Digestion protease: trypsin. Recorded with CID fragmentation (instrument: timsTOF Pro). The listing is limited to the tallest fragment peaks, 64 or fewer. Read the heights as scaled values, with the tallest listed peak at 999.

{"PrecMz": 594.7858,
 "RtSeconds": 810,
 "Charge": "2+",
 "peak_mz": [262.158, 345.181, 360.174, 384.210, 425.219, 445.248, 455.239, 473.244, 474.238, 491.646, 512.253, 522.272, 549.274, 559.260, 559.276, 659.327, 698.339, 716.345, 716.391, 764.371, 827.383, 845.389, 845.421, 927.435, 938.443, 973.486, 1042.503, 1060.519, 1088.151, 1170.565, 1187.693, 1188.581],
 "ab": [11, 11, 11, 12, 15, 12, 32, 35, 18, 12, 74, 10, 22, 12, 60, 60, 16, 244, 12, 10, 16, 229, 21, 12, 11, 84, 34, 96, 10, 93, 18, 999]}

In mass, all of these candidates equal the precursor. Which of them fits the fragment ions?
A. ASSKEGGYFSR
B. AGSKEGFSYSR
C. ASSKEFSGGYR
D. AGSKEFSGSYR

B

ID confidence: high, 99%
Explained peaks:
425.219 → y3
512.253 → y4
659.327 → y5
716.345 → y6
845.389 → y7
973.486 → y8
1060.519 → y9
559.276 → y10++
473.244 → b5
764.371 → b8
927.435 → b9
698.339 → y6-H2O
827.383 → y7-H2O
1042.503 → y9-H2O
445.248 → a5
1188.581 → precursor
345.181 → int(SKE)